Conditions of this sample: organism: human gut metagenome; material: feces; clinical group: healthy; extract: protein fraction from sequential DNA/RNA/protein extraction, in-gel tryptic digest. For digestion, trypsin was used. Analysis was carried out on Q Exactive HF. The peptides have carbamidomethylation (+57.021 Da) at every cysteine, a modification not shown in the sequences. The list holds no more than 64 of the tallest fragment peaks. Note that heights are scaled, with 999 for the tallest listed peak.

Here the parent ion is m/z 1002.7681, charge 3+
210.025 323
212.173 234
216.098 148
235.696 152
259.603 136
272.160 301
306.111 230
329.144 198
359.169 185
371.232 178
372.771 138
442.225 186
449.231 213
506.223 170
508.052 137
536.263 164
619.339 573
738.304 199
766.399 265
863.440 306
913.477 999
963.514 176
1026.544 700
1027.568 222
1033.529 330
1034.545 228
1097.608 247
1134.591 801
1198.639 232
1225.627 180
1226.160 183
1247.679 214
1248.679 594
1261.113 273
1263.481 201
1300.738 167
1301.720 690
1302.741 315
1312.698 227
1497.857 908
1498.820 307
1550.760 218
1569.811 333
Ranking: {"GMASMHCSANTDMNGENTAIFFGLSGTGK": "good, 90%"}
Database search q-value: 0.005 | Measured neutral mass: 3005.282 Da | Residues whose order the peaks leave open: G1-E16, G23-L24, S25-K29
Marked peaks:
m/z 216.10: internal GTG
m/z 449.23: y(5)
m/z 619.34: y(7)
m/z 766.40: y(8)
m/z 913.48: y(9)
m/z 1026.54: y(10)
m/z 1097.61: y(11)
m/z 1198.64: y(12)
m/z 1312.70: y(13)